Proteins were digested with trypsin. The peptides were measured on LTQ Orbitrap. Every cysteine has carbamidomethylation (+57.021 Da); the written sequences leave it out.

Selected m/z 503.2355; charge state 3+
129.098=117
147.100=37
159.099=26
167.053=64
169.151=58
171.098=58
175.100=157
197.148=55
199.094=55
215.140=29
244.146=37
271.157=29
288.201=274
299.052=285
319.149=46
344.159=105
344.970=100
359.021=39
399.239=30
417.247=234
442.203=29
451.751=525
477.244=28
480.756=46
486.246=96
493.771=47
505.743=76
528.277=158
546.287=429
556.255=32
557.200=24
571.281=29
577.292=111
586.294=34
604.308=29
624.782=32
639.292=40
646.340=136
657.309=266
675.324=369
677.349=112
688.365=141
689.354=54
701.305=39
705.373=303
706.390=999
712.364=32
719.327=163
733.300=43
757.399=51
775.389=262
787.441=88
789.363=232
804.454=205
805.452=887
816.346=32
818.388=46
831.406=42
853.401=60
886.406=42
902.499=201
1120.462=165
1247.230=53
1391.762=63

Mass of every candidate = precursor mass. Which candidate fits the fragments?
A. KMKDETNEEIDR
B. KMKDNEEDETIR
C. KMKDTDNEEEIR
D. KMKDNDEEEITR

Option C.

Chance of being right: 99%
Peak assignments: 288.201 y(2), 399.239 y(3)-H2O, 417.247 y(3), 528.277 y(4)-H2O, 546.287 y(4), 586.294 b(5)-H2O, 604.308 b(5), 624.782 y(10) 2+, 657.309 y(5)-H2O, 675.324 y(5), 719.327 b(6), 789.363 y(6), 816.346 b(7)-NH3, 1120.462 y(9)